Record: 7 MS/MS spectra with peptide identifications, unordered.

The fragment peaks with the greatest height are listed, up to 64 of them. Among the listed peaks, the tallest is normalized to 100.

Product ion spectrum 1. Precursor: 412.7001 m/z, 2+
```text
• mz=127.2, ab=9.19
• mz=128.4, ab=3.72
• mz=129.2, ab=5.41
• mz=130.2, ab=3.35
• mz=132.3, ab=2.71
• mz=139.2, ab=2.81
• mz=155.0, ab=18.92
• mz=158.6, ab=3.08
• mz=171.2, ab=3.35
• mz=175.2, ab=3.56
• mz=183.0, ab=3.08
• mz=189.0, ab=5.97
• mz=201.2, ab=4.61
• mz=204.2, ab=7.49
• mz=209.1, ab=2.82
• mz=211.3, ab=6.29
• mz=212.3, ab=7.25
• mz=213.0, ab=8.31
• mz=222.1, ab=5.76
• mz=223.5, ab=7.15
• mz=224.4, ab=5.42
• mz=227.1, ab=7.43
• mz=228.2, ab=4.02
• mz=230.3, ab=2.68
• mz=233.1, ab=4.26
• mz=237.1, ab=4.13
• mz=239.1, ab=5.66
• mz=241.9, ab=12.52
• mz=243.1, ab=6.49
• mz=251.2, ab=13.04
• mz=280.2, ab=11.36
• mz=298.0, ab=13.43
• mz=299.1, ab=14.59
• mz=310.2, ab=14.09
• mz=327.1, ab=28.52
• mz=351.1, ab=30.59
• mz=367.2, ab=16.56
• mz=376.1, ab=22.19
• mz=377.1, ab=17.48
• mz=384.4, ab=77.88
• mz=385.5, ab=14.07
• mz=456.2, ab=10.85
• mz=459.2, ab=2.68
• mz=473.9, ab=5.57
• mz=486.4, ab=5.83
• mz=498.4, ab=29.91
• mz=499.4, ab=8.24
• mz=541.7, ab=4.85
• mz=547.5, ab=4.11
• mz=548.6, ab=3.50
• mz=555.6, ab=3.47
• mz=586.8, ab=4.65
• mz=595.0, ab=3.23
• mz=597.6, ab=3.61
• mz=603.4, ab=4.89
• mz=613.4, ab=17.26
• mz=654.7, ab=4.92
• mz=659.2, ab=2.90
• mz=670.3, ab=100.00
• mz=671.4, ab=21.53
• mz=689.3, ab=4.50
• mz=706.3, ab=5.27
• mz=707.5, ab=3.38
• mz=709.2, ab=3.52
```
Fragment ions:
  204.2 y2+ +GK
  351.1 y3+ +F
  498.4 y4+ +F
  613.4 y5+ +D
  670.3 y6+ +G
  384.4 y7++ +P
  155.0 b2+ +GP
  327.1 b4+ +GD
  129.2 y1-H2O+
  456.2 b5-H2O+
  603.4 b6-H2O+
  127.2 a2+
  499.4 y4+ isotope
  671.4 y6+ isotope
Proposed peptide: GPGDFFGK
ID confidence: near certain, 99%
Lower-ranked matches: -
Mass error: -1.0 ppm
Share of listed intensity explained: 53%

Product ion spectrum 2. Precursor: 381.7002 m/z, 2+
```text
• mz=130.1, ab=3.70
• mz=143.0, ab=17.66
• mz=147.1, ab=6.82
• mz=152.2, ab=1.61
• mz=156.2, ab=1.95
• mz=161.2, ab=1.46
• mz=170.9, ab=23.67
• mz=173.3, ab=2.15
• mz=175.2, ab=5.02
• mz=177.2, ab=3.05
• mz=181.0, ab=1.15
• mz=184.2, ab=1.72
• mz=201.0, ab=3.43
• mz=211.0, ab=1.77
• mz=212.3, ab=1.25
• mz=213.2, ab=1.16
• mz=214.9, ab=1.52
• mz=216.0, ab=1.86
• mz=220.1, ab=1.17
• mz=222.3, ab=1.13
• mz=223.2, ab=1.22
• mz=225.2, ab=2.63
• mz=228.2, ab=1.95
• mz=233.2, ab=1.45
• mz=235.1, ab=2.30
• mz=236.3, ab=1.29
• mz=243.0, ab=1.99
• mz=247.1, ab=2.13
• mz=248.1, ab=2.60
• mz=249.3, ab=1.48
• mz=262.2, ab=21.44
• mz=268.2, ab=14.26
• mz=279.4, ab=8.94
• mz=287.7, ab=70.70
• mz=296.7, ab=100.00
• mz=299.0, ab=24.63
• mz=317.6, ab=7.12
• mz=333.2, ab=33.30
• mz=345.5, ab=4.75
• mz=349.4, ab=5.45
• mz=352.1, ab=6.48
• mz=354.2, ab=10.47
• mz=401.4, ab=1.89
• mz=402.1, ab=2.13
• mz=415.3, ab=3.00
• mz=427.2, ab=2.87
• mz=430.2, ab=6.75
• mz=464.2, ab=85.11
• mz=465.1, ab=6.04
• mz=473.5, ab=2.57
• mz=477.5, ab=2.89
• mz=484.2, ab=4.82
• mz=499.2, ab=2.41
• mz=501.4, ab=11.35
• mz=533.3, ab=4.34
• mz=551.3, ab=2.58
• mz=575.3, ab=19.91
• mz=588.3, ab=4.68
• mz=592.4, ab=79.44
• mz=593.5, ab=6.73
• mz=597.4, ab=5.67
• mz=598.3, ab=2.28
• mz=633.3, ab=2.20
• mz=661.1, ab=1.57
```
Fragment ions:
  175.2 y1+ +R
  262.2 y2+ +S
  333.2 y3+ +A
  464.2 y4+ +M
  592.4 y5+ +Q
  296.7 y5++
  170.9 b2+ +GI
  299.0 b3+ +Q
  430.2 b4+ +M
  501.4 b5+ +A
  588.3 b6+ +S
  575.3 y5-NH3+
  287.7 y5-H2O++
  484.2 b5-NH3+
  143.0 a2+
  465.1 y4+ isotope
  593.5 y5+ isotope
Proposed peptide: GIQMASR
ID confidence: near certain, 99%
Lower-ranked matches: -
Mass error: +0.6 ppm
Share of listed intensity explained: 78%

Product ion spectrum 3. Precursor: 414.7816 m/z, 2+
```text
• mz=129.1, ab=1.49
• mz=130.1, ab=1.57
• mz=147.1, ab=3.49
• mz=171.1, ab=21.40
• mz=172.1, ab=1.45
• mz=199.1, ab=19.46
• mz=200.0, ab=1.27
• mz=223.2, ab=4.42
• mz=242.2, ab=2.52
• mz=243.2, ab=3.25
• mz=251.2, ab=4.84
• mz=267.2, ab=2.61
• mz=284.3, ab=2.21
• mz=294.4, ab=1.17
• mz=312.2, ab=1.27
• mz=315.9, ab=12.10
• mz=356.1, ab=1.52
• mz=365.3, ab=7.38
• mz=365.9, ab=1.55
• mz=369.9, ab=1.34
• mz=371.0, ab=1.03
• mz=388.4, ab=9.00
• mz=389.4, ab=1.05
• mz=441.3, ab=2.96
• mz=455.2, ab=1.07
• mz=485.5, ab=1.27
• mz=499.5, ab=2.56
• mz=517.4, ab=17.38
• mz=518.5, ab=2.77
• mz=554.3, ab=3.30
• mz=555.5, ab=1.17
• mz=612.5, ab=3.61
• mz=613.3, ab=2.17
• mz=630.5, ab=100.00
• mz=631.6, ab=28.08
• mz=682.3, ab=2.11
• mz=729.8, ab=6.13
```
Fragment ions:
  147.1 y1+ +K
  388.4 y3+ +LK
  517.4 y4+ +E
  630.5 y5+ +I
  315.9 y5++
  365.3 y6++ +V
  199.1 b2+ +VV
  441.3 b4+ +IE
  554.3 b5+ +L
  682.3 b6+ +K
  499.5 y4-H2O+
  612.5 y5-H2O+
  171.1 a2+
  284.3 a3+
  389.4 y3+ isotope
  518.5 y4+ isotope
  631.6 y5+ isotope
Proposed peptide: VVIELKK
ID confidence: near certain, 99%
Lower-ranked matches: -
Mass error: +0.7 ppm
Share of listed intensity explained: 85%

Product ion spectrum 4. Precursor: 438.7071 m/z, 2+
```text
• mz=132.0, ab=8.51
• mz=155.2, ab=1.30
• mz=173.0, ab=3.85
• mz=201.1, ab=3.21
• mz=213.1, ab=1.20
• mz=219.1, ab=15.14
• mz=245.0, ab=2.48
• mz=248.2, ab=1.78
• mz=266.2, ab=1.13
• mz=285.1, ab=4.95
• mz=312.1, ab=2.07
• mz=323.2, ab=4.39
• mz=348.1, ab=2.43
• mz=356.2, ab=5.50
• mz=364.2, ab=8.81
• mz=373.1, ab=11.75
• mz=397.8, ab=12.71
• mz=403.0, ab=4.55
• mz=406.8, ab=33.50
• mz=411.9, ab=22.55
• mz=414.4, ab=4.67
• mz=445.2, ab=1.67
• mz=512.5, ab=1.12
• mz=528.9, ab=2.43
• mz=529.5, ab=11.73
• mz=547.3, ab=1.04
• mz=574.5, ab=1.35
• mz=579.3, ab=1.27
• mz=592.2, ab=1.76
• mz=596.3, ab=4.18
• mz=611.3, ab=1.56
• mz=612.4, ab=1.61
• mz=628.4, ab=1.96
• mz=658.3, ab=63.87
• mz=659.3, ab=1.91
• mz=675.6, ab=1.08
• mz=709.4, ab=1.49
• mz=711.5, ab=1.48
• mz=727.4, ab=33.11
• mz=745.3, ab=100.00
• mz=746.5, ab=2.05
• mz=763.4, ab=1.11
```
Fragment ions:
  132.0 y1+ +I
  219.1 y2+ +S
  348.1 y3+ +E
  285.1 b2+ +RQ
  414.4 b3+ +E
  529.5 b4+ +D
  658.3 b5+ +E
  745.3 b6+ +S
  373.1 b6++
  201.1 y2-H2O+
  727.4 b6-H2O+
  364.2 b6-H2O++
  659.3 b5+ isotope
  746.5 b6+ isotope
Proposed peptide: RQEDESI
ID confidence: near certain, 99%
Lower-ranked matches: -
Mass error: +1.3 ppm
Share of listed intensity explained: 69%

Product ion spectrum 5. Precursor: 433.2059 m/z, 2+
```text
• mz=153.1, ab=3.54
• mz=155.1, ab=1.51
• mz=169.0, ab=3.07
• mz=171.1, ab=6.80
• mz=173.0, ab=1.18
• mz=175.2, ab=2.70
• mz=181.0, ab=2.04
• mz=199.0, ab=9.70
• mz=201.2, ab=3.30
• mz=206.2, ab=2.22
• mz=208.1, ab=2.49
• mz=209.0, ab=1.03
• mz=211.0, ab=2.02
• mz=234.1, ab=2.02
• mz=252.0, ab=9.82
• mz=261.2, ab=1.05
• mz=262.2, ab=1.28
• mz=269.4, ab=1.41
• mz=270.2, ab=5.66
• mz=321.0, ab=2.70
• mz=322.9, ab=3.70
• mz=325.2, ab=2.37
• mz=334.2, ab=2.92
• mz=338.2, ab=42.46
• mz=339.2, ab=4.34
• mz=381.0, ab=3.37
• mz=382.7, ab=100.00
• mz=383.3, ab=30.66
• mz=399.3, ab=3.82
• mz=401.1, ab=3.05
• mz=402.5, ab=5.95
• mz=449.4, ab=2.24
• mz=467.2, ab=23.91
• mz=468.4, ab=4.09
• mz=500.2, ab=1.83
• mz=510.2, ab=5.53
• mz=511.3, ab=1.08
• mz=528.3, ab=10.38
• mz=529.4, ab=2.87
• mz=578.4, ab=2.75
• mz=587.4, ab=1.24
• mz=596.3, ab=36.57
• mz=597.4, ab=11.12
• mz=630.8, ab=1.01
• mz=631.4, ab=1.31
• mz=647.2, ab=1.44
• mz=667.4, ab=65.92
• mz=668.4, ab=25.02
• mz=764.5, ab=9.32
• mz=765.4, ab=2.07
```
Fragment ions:
  175.2 y1+ +R
  338.2 y2+ +Y
  467.2 y3+ +E
  596.3 y4+ +E
  667.4 y5+ +A
  334.2 y5++
  764.5 y6+ +P
  382.7 y6++
  199.0 b2+ +TP
  270.2 b3+ +A
  399.3 b4+ +E
  528.3 b5+ +E
  578.4 y4-H2O+
  252.0 b3-H2O+
  510.2 b5-H2O+
  171.1 a2+
  468.4 y3+ isotope
  511.3 b5-H2O+ isotope
  529.4 b5+ isotope
  597.4 y4+ isotope
  668.4 y5+ isotope
  765.4 y6+ isotope
Proposed peptide: TPAEEYR
ID confidence: near certain, 99%
Lower-ranked matches: -
Mass error: -0.6 ppm
Share of listed intensity explained: 80%

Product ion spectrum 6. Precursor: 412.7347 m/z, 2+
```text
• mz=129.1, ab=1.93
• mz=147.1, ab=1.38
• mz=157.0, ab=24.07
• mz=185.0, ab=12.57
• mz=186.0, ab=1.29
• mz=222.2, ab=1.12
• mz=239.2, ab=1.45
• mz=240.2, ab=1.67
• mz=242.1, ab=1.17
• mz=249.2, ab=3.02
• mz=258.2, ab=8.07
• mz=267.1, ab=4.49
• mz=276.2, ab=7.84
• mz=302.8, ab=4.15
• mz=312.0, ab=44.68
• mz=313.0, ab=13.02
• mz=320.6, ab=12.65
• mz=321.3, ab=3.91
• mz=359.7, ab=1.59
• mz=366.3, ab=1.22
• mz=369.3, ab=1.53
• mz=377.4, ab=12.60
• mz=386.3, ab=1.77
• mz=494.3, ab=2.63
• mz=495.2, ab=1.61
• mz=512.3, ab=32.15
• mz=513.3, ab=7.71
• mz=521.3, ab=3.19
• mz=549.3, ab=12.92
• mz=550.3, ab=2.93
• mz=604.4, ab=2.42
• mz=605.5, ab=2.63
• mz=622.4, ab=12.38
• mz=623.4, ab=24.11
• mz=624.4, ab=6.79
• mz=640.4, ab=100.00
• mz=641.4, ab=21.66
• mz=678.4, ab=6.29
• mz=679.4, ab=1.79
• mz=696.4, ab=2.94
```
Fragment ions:
  147.1 y1+ +K
  276.2 y2+ +E
  512.3 y4+ +VH
  640.4 y5+ +Q
  320.6 y5++
  377.4 y6++ +I
  185.0 b2+ +AI
  549.3 b5+ +QVH
  678.4 b6+ +E
  258.2 y2-H2O+
  494.3 y4-H2O+
  622.4 y5-H2O+
  623.4 y5-NH3+
  157.0 a2+
  521.3 a5+
  513.3 y4+ isotope
  550.3 b5+ isotope
  624.4 y5-NH3+ isotope
  641.4 y5+ isotope
  679.4 b6+ isotope
Proposed peptide: AIQVHEK
ID confidence: very likely, 95%
Lower-ranked matches: -
Mass error: -0.4 ppm
Share of listed intensity explained: 76%

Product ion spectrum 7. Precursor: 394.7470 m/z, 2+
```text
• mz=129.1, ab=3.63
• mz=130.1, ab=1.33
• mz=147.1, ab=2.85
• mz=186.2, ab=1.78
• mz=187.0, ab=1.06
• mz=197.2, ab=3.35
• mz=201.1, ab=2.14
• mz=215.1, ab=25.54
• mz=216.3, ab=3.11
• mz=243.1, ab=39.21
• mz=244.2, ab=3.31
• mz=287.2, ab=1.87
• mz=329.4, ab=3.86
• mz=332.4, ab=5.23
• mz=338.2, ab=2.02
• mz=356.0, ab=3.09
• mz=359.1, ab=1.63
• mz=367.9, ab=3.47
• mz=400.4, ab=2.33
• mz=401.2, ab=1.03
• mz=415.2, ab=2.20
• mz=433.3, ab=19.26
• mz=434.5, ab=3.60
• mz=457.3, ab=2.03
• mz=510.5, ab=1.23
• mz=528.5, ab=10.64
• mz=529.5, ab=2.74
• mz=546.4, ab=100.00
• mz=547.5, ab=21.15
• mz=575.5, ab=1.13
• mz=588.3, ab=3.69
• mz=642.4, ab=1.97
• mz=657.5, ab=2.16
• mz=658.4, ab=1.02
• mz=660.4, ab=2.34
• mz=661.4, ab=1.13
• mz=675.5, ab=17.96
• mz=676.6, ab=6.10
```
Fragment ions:
  147.1 y1+ +K
  332.4 y3+ +GK
  433.3 y4+ +T
  546.4 y5+ +L
  675.5 y6+ +E
  243.1 b2+ +IE
  457.3 b4+ +LT
  129.1 y1-H2O+
  528.5 y5-H2O+
  657.5 y6-H2O+
  215.1 a2+
  434.5 y4+ isotope
  547.5 y5+ isotope
  676.6 y6+ isotope
Proposed peptide: IELTGKK
ID confidence: near certain, 99%
Lower-ranked matches: -
Mass error: -1.1 ppm
Share of listed intensity explained: 83%

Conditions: The sample is from Bacillus subtilis subsp. subtilis str. 168. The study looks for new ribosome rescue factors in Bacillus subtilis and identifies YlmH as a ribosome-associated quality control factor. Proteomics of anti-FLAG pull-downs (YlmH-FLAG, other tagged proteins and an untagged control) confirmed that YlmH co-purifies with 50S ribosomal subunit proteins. Sample details: strain: 168; material: cells; medium: LB; extract: anti-FLAG affinity pull-down, in-gel tryptic digest. Proteins were proteolysed with trypsin. Instrument of acquisition: Q Exactive Plus. Low-resolution MS/MS; allow 0.5 m/z on fragment masses.